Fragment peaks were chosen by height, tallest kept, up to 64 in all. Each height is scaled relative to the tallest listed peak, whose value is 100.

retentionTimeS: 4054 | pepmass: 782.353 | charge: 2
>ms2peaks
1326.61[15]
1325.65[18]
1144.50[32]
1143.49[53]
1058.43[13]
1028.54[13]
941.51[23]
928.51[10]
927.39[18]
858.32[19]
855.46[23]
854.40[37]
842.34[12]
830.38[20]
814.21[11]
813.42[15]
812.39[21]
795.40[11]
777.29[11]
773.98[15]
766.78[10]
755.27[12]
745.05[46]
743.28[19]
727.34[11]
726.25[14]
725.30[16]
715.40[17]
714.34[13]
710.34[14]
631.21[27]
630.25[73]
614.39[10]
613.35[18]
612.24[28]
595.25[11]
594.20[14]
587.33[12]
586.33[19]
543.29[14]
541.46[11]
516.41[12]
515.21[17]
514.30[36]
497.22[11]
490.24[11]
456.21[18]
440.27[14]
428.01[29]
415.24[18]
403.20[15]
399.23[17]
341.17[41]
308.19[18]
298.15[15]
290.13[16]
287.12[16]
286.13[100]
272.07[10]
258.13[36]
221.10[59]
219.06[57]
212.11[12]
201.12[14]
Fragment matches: y2 +MA (221.10) | y3 +S (308.19) | y7 (710.34) | b2 +VW (286.13) | b3 +L (399.23) | b4 +D (514.30) | b6 +PN (725.30) | b7 +E (854.40) | b8 +S (941.51) | b9 +S (1028.54) | b10 +D (1143.49) | y3-H2O (290.13) | y4-H2O (403.20) | b12-H2O (1325.65) | a2 (258.13) | b4 iso1 (515.21) | b7 iso1 (855.46) | b10 iso1 (1144.50)
Likeliest peptide: VWLDPNESSDISMA
Estimated probability: 0.99
Mods: none
Calculated monoisotopic mass: 1562.6923 Da
Cleavages seen: 10 of 13
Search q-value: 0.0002
Order not fixed by the main ion series: V1-W2, P5-N6, M13-A14

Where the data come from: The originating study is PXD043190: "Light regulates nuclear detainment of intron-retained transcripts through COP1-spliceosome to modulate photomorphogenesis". Biological source: Arabidopsis thaliana. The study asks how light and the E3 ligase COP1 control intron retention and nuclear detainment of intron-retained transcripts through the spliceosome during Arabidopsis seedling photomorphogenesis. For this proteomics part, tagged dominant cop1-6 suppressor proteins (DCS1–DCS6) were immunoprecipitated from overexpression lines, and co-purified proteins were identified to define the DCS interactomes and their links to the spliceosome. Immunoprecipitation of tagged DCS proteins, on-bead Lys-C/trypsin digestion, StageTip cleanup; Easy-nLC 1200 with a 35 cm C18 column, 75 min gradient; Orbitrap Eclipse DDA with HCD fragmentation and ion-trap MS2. Sample conditions: genotype: DCS6 overexpression (YFP tag); treatment: immunoprecipitation bait DCS6 (YFP tag). The protease here was trypsin. Fragmentation by HCD. Low-resolution MS/MS; allow 0.5 m/z on fragment masses.